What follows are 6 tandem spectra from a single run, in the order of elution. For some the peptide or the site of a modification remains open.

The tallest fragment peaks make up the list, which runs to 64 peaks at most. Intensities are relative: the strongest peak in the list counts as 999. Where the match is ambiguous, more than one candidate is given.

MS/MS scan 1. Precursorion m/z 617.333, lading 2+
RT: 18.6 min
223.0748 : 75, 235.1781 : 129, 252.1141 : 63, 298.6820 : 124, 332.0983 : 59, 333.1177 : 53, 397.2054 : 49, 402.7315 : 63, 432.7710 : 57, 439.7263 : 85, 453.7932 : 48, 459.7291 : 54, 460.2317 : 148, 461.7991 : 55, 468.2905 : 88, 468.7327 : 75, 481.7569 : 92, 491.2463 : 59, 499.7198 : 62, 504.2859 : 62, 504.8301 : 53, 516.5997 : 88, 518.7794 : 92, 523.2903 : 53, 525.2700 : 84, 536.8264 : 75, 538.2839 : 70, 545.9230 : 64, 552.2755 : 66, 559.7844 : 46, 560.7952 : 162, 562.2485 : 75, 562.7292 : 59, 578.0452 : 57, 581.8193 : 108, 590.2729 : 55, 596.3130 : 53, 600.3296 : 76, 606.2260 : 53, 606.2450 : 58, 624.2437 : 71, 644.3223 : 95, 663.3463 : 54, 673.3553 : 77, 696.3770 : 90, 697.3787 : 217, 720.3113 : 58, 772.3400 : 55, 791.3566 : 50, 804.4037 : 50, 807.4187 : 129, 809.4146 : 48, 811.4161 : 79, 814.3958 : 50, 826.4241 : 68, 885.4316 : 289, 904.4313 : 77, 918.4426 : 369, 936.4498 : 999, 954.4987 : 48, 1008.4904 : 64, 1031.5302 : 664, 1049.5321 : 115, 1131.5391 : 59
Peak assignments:
m/z 468.2905: y4
m/z 696.3770: y7 +NGG
m/z 936.4498: y9 +EE(-h2o)
m/z 468.7327: y9(2+)
m/z 1049.5321: y10 +I
m/z 525.2700: y10(2+)
m/z 538.2839: b5
m/z 918.4426: y9-H2O
m/z 1031.5302: y10-H2O
Interpretation: ALIEE(-h2o)NGGHIAK
Estimated probability: 0.80
Could also be: ALIE(-h2o)ENGGHIAK, 0.10
These differ only in where the modification sits.
Source protein: Small ribosomal subunit protein bS6 (rpsF, B8GVN6)
Protein positions: 28-39
Observed mass: 1232.651 Da

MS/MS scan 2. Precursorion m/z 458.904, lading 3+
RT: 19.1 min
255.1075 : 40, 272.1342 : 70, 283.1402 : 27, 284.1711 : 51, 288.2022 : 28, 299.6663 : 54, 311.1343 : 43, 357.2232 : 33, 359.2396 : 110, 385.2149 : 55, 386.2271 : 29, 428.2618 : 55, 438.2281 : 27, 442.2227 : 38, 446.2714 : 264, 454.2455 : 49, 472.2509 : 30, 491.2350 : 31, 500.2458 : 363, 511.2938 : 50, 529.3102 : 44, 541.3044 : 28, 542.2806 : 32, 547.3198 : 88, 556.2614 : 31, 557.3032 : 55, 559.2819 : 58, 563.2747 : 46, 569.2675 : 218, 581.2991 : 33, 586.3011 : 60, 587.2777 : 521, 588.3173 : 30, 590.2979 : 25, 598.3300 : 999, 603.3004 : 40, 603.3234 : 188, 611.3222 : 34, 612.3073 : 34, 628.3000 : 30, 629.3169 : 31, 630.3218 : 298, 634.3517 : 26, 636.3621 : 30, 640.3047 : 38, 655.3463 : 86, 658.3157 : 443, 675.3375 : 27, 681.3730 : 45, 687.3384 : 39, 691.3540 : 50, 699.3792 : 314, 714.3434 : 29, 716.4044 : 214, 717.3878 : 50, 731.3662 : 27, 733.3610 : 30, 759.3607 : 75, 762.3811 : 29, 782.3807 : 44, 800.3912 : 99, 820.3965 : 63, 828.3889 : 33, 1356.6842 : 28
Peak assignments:
m/z 288.2022: y2 +LR
m/z 359.2396: y3 +A
m/z 446.2714: y4 +S
m/z 547.3198: y5 +T
m/z 717.3878: y7 +TS(-h2o)
m/z 438.2281: y9(2+) +SA
m/z 272.1342: b2 +DR
m/z 385.2149: b3 +L
m/z 500.2458: b4 +D
m/z 587.2777: b5 +S
m/z 658.3157: b6 +A
m/z 759.3607: b7 +T
m/z 828.3889: b8 +S(-h2o)
m/z 428.2618: y4-H2O
m/z 529.3102: y5-H2O
m/z 598.3300: y6-H2O
m/z 299.6663: y6-H2O(2+)
m/z 699.3792: y7-H2O
m/z 255.1075: b2-NH3
m/z 569.2675: b5-H2O
m/z 640.3047: b6-H2O
m/z 357.2232: a3
m/z 472.2509: a4
m/z 559.2819: a5
m/z 630.3218: a6
m/z 731.3662: a7
m/z 800.3912: a8
Interpretation: DRLDSATS(-h2o)TSALR
Estimated probability: 0.55
Could also be: DRLDSATST(-h2o)SALR, 0.25; DRLDSAT(-h2o)STSALR, 0.10
These differ only in where the modification sits.
Observed mass: 1373.690 Da

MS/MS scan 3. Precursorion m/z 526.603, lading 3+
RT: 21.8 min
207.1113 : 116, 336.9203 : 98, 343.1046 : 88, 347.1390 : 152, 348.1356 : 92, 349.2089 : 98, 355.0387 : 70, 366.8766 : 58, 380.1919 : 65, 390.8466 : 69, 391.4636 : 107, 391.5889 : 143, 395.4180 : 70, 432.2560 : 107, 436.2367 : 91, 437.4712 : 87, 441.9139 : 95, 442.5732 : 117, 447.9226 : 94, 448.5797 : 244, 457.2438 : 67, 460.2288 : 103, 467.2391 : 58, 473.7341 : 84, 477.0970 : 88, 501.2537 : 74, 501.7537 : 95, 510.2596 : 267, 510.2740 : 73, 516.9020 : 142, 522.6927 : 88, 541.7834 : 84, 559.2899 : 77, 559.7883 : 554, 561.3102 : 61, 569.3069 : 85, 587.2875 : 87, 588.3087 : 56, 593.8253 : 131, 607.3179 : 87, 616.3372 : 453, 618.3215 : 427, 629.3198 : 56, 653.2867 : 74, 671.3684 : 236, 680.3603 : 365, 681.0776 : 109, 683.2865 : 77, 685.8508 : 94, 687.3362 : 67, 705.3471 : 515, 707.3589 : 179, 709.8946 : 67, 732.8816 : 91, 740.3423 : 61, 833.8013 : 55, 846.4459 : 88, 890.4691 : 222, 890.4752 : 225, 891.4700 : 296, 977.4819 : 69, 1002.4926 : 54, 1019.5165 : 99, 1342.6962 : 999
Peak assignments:
m/z 432.2560: y4
m/z 618.3215: y6 +GE
m/z 705.3471: y7 +S
m/z 890.4691: y8 +K(cam)
m/z 1019.5165: y9 +E
m/z 510.2596: y9(2+)
m/z 559.7883: y10(2+) +V
m/z 616.3372: y11(2+) +I
m/z 680.3603: y12(2+) +Q
m/z 347.1390: b3 +SMQ
m/z 460.2288: b4 +I
m/z 559.2899: b5 +V
m/z 687.3362: y7-H2O
m/z 1002.4926: y9-NH3
m/z 501.2537: y9-H2O(2+)
m/z 501.7537: y9-NH3(2+)
m/z 1342.6962: y12-NH3
m/z 671.3684: y12-H2O(2+)
Interpretation: SMQIVEK(cam)SGEGLSR
Estimated probability: 0.75
Could also be: none in contention
Observed mass: 1576.787 Da

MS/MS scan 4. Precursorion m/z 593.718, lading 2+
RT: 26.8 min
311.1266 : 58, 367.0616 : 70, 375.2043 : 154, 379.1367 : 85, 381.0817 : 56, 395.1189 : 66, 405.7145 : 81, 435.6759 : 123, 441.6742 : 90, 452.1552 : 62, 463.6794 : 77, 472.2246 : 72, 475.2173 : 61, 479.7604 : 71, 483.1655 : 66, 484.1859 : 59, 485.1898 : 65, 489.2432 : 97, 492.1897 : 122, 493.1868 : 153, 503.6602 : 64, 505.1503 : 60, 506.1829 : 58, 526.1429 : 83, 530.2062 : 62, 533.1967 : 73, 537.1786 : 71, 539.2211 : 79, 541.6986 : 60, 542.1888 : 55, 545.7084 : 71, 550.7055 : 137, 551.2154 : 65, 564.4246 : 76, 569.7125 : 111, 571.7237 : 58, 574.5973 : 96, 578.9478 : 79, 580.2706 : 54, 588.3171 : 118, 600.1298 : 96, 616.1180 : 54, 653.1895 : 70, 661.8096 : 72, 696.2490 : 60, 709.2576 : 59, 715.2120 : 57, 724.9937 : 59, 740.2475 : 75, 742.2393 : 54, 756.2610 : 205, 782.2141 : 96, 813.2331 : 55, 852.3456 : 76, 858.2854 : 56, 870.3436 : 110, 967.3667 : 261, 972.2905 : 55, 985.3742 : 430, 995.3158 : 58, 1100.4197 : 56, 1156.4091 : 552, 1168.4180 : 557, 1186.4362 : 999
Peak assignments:
m/z 375.2043: y3 +PMK
m/z 489.2432: y4 +N
m/z 588.3171: y5 +V
m/z 756.2610: y6 +D(fe)
m/z 472.2246: y4-NH3
Interpretation: SDDLDVNPMK, carrying an iron(III) ion in place of three protons (+52.911 Da) at an undetermined site
Estimated probability: 0.40
Could also be: none in contention
Observed mass: 1185.421 Da

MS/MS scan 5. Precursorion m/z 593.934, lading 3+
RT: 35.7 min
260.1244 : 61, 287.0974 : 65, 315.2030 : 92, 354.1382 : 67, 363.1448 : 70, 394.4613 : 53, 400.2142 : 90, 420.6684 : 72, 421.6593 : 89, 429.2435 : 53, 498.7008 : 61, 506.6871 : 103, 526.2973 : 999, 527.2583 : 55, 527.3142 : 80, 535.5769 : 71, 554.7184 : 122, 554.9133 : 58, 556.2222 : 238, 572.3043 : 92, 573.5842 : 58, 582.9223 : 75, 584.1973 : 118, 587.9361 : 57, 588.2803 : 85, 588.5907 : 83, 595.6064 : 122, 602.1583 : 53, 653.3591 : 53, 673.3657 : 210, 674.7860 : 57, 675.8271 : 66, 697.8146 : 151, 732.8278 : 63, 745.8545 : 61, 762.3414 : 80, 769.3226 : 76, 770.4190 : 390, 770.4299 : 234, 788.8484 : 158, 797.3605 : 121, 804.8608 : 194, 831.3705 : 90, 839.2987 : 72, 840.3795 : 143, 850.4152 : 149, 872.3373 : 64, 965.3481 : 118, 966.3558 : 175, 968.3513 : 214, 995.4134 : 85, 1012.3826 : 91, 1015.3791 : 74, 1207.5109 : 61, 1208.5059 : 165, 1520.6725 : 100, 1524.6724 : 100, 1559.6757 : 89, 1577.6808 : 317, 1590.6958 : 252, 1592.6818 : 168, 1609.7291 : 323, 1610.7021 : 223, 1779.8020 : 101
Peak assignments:
m/z 315.2030: y3 +APK
m/z 429.2435: y4 +N
m/z 526.2973: y5 +P
m/z 673.3657: y6 +F
m/z 770.4190: y7 +P
m/z 1520.6725: y15
m/z 260.1244: b3 +TAS
m/z 572.3043: b7
m/z 653.3591: b8-H2O
m/z 587.9361: p-H2O(3+)
m/z 527.2583: internal PFPNA
Interpretation: TASGAALVDGNPFPNAPK, carrying an iron(III) ion in place of three protons (+52.911 Da) at an undetermined site
Estimated probability: 0.40
Could also be: none in contention
Observed mass: 1778.780 Da

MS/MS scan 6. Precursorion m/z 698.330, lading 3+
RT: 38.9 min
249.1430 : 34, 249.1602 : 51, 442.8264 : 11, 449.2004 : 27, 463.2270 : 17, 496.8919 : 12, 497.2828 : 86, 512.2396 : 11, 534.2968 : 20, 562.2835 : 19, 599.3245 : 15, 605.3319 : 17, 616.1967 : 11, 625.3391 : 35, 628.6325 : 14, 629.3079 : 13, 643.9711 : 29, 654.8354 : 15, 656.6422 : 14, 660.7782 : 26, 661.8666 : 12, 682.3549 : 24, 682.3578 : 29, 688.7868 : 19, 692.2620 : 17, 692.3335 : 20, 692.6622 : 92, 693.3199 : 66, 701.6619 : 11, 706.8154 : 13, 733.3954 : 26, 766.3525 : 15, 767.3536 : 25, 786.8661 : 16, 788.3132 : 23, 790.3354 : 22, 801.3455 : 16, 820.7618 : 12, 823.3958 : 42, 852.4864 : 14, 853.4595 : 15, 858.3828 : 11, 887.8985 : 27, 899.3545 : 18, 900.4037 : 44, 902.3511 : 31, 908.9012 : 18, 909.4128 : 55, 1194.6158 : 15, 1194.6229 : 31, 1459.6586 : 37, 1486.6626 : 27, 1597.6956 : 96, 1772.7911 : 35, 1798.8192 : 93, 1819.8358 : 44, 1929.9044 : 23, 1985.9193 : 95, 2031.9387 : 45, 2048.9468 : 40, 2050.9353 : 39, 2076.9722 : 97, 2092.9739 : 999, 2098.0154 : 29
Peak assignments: none made
Interpretation: not identified
Observed mass: 2091.968 Da

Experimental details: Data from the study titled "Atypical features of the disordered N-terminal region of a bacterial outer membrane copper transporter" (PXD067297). Sample organism: Caulobacter vibrioides NA1000. Periplasmic/OM extraction with Zwittergent, FASP digestion with trypsin or trypsin/Glu-C, nanoElute C18 column, timsTOF Pro PASEF, Mascot search. Conditions of this sample: strain: NA1000; medium: PYE. Protease used: trypsin. Acquisition was done on timsTOF Pro.